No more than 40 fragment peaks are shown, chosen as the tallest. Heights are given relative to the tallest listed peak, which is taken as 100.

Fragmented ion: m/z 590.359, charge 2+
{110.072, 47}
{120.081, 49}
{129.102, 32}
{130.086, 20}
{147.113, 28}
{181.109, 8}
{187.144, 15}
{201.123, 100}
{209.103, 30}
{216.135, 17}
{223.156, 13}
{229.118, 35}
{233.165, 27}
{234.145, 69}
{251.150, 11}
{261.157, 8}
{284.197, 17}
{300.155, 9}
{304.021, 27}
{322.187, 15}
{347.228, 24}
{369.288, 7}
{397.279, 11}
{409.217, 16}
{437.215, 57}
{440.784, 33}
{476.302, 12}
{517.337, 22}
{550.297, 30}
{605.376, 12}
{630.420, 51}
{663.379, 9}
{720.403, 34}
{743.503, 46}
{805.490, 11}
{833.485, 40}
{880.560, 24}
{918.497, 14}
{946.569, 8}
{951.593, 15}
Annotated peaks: 147.113 = y1 +K, 234.145 = y2 +S, 347.228 = y3 +L, 517.337 = y5 +GL, 630.420 = y6 +L, 743.503 = y7 +I, 880.560 = y8 +H, 440.784 = y8^2, 951.593 = y9 +A, 476.302 = y9^2, 229.118 = b2 +DI, 300.155 = b3 +A, 437.215 = b4 +H, 550.297 = b5 +I, 663.379 = b6 +L, 720.403 = b7 +G, 833.485 = b8 +L, 946.569 = b9 +L, 129.102 = y1-18, 130.086 = y1-17, 216.135 = y2-18, 201.123 = a2, 409.217 = a4, 805.490 = a8, 181.109 = int(AH-28), 209.103 = int(AH), 223.156 = int(HI-28), 251.150 = int(HI), 284.197 = int(ILG), 322.187 = int(IAH), 397.279 = int(ILGL), 110.072 = imm(H)
Putative IDs: {"DIAHILGLLSK": 0.99}
Calculated monoisotopic mass: 1178.7023 Da
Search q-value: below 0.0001
Source protein: NADH dehydrogenase subunit F (HCBAA847_0673, A0AAI8MN07)
Taxon: Helicobacter cinaedi
Observed mass: 1178.703 Da

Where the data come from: The material is from Helicobacter cinaedi CCUG 18818 = ATCC BAA-847. Conditions of this sample: strain: ATCC BAA-847. Cleaved with trypsin. The instrument used was Q Exactive HF.